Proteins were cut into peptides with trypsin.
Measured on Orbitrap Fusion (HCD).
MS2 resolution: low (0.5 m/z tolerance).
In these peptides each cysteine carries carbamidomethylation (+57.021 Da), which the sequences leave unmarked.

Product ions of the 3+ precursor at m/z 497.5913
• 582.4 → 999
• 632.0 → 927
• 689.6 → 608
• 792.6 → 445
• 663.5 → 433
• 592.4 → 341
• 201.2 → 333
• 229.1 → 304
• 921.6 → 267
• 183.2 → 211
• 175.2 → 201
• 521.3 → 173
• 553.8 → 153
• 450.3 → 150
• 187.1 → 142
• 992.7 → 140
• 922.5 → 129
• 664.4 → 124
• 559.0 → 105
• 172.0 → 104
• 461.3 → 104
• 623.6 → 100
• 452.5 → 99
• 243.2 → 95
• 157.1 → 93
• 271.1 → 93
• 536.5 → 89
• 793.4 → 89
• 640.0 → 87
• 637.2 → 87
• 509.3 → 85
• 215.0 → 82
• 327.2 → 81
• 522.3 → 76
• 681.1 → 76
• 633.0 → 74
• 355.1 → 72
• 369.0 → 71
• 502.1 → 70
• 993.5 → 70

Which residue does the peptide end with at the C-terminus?
R, that is, arginine.

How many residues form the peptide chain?
14 residues.

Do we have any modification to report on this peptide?
No, none to report.

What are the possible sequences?
LDVGNAEEAAAFKR
P(correct): 0.99

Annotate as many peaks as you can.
{"175.2": "y1", "592.4": "y5", "663.5": "y6", "792.6": "y7", "921.6": "y8", "461.3": "y8++", "992.7": "y9", "553.8": "y10++", "582.4": "y11++", "632.0": "y12++", "689.6": "y13++", "229.1": "b2", "157.1": "y1-H2O", "452.5": "y8-H2O++", "201.2": "a2", "450.3": "y3 or b9++", "521.3": "y4 or b11++", "664.4": "y6 isotope", "793.4": "y7 isotope", "922.5": "y8 isotope", "993.5": "y9 isotope"}

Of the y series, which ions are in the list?
y1, y5, y6, y7, y8, y9, y10, y11, y12 and y13.

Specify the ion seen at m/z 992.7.
mz=992.7; ion=y9; description=the last 9 residues (AEEAAAFKR), charge 1+